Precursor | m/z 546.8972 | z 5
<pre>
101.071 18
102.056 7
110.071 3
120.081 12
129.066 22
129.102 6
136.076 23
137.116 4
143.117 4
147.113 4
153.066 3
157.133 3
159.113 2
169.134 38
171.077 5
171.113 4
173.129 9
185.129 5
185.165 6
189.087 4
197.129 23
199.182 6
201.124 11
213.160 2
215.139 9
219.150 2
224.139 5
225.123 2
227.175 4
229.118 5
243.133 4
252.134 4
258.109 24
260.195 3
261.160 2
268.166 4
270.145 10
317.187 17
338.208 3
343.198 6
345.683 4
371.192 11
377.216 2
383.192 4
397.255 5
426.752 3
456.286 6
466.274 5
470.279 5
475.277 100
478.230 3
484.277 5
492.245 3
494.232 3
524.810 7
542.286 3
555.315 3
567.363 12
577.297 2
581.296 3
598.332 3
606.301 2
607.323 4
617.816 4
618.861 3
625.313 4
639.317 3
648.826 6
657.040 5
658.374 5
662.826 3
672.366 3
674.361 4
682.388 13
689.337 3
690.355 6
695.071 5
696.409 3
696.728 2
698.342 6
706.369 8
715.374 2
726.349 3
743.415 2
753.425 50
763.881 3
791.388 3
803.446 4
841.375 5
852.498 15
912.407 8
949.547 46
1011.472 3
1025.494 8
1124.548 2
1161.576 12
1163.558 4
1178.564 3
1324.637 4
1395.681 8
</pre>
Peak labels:
101.071,a2
102.056,imm. E
110.071,imm. H
120.081,imm. F
129.066,b2
129.102,y1-H2O
136.076,imm. Y
143.117,int AV-CO
147.113,y1
157.133,int LA-CO
169.134,int VP-CO
171.077,int ST-H2O
171.113,int AV
173.129,int TV-CO
185.129,int LA
189.087,int ST
197.129,int VP
199.182,int IL-CO
201.124,int TV
215.139,int EI-CO
225.123,int EI-H2O
227.175,int IL
243.133,int EI
258.109,b3
260.195,y2
268.166,int PVA
317.187,y9³⁺
343.198,a4
371.192,b4
377.216,y7²⁺
383.192,int PVAD
397.255,y3
426.752,y8²⁺
475.277,y9²⁺
478.230,int KDYA
484.277,b5
492.245,int DTFK
524.810,y10²⁺
555.315,b6
567.363,y5
581.296,b11²⁺
662.826,b12²⁺
682.388,y6
689.337,b13-H2O²⁺
698.342,b13²⁺
753.425,y7
791.388,b15²⁺
852.498,y8
949.547,y9
1161.576,b11
1324.637,b12
1395.681,b13
Call: GAEILADTFKDYAVSTVPVADGLHLK
Probability correct: 0.99
Runners-up: none
Precursor mass error: +8.1 ppm | From protein: N(G),N(G)-dimethylarginine dimethylaminohydrolase 1 (DDAH1, O94760) | Position in protein: 150-175 | Neutral mass: 2729.450 Da

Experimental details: The sample under study is from Homo sapiens. Recorded for this sample: material: FFPE prostate tissue; extract: whole cell protein extract; method: super-SILAC spike-in, SAX fractionation, Q Exactive. For digestion, trypsin was used. Fragmentation type: HCD.